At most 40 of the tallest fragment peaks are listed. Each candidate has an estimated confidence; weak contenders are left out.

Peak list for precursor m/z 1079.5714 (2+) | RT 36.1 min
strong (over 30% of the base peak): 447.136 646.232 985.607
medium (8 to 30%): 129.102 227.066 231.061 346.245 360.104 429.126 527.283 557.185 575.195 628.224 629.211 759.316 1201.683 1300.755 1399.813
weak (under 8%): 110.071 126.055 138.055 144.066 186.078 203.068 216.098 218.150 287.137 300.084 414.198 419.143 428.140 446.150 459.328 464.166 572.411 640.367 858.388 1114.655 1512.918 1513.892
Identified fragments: {"218.150": "y2 +AK", "346.245": "y3 +K", "459.328": "y4 +I", "572.411": "y5 +L", "985.607": "y9", "1114.655": "y10 +E", "1201.683": "y11 +S", "1300.755": "y12 +V", "1399.813": "y13 +V", "1512.918": "y14 +L", "360.104": "b3 +[Acetyl]-SDD", "447.136": "b4 +S", "575.195": "b5 +Q", "646.232": "b6 +A", "759.316": "b7 +L", "858.388": "b8 +V", "129.102": "y1-H2O", "227.066": "b2-H2O", "429.126": "b4-H2O", "557.185": "b5-H2O", "628.224": "b6-H2O", "629.211": "b6-NH3", "419.143": "a4", "203.068": "int. DS", "216.098": "int. SQ", "231.061": "int. DD", "287.137": "int. SQA", "414.198": "int. PSTQ", "446.150": "int. DDSQ", "527.283": "int. PSTQL", "640.367": "int. PSTQLI"}
Best match: [Acetyl]-SDDSQALVVSEPSTQLIKAK
Probability: 99%
Other possibilities: none
Mods: acetylation on the N-terminus; Formula: C92H156N24O35; Calculated mass: 2157.1165 Da; Backbone bonds with an ion: 13 of 19; Residues whose order the peaks leave open: S1-D3, P12-Q15, A19-K20

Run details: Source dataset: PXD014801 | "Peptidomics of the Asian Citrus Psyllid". Derived from Diaphorina citri. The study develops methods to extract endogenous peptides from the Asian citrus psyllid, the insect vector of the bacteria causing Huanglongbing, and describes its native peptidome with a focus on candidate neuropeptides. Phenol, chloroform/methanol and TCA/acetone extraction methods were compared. The peptides went into the measurement without being digested by a protease. The mass spectrometer used for acquisition was Orbitrap Fusion Lumos.